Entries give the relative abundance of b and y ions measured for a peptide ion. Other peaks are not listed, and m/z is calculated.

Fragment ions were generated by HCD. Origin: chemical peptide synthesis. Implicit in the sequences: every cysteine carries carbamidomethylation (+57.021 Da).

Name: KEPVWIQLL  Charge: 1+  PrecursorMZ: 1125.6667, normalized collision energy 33
```text
132.102(9) [y1]
258.145(51) [b2]
373.245(23) [y3]
454.266(66) [b4]
640.345(75) [b5]
672.408(13) [y5]
753.429(100) [b6]
868.529(54) [y7]
881.488(79) [b7]
994.572(81) [b8]
```

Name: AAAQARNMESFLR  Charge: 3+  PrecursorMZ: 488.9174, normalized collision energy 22
```text
143.081(17) [b2]
214.119(4) [b3]
342.177(4) [b4]
407.703(3) [b8(2+)]
435.271(2) [y3]
472.224(4) [b9(2+)]
522.303(14) [y4]
526.769(8) [y8(2+)]
562.287(26) [y9(2+)]
626.317(30) [y10(2+)]
651.346(10) [y5]
661.835(100) [y11(2+)]
683.358(4) [b7]
697.354(17) [y12(2+)]
```

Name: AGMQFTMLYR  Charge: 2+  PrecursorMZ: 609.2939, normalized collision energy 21
```text
175.119(13) [y1]
260.106(27) [b3]
338.182(28) [y2]
388.165(35) [b4]
451.266(19) [y3]
479.744(30) [y7(2+)]
535.233(24) [b5]
545.265(40) [y8(2+)]
573.775(7) [y9(2+)]
582.307(29) [y4]
636.281(9) [b6]
683.354(73) [y5]
767.321(6) [b7]
830.423(100) [y6]
880.406(10) [b8]
958.482(43) [y7]
1043.469(7) [b9]
1089.522(3) [y8]
1146.543(1) [y9]
```

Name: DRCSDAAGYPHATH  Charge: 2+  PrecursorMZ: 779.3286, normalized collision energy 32
```text
156.077(76) [y1]
257.124(45) [y2]
272.135(6) [b2]
328.162(32) [y3]
465.220(7) [y4]
498.696(12) [b9(2+)]
562.273(52) [y5]
615.751(69) [b11(2+)]
634.225(38) [b5]
651.270(47) [b12(2+)]
701.794(49) [b13(2+)]
721.815(24) [y13(2+)]
776.299(9) [b7]
782.358(9) [y7]
833.321(29) [b8]
996.384(100) [b9]
1093.437(8) [b10]
1230.496(14) [b11]
1301.533(17) [b12]
```

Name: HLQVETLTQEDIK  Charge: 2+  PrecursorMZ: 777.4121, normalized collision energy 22
```text
147.113(12) [y1]
251.150(93) [b2]
260.197(31) [y2]
375.224(7) [y3]
379.209(21) [b3]
478.277(21) [b4]
504.266(6) [y4]
590.304(3) [b10(2+)]
607.320(15) [b5]
632.325(6) [y5]
647.817(3) [b11(2+)]
652.341(2) [y11(2+)]
704.359(3) [b12(2+)]
708.367(5) [b6]
708.883(12) [y12(2+)]
733.373(13) [y6]
821.452(13) [b7]
846.457(8) [y7]
922.499(5) [b8]
947.504(16) [y8]
1050.558(5) [b9]
1076.547(26) [y9]
1175.615(32) [y10]
1179.600(4) [b10]
1294.627(35) [b11]
1303.674(100) [y11]
1407.711(16) [b12]
1416.758(14) [y12]
```

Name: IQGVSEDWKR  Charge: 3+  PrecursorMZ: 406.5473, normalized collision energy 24
```text
175.119(9) [y1]
242.150(16) [b2]
245.150(12) [y3(2+)]
299.171(2) [b3]
302.664(3) [y4(2+)]
303.214(4) [y2]
367.185(3) [y5(2+)]
410.701(40) [y6(2+)]
460.235(7) [y7(2+)]
488.746(100) [y8(2+)]
489.293(12) [y3]
552.775(22) [y9(2+)]
604.320(13) [y4]
733.363(7) [y5]
820.395(33) [y6]
919.463(2) [y7]
976.485(1) [y8]
```

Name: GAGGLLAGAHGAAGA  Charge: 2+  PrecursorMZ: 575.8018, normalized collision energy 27
```text
129.066(12) [b2]
147.076(14) [y2]
218.114(9) [y3]
243.109(21) [b4]
356.193(45) [b5]
454.751(7) [y11(2+)]
467.249(6) [b12(2+)]
469.277(15) [b6]
483.231(15) [y6]
502.767(9) [b13(2+)]
531.278(8) [b14(2+)]
540.314(12) [b7]
611.290(61) [y8]
682.327(100) [y9]
795.411(83) [y10]
805.432(9) [b10]
908.495(17) [y11]
933.490(19) [b12]
1004.527(7) [b13]
1022.538(14) [y13]
```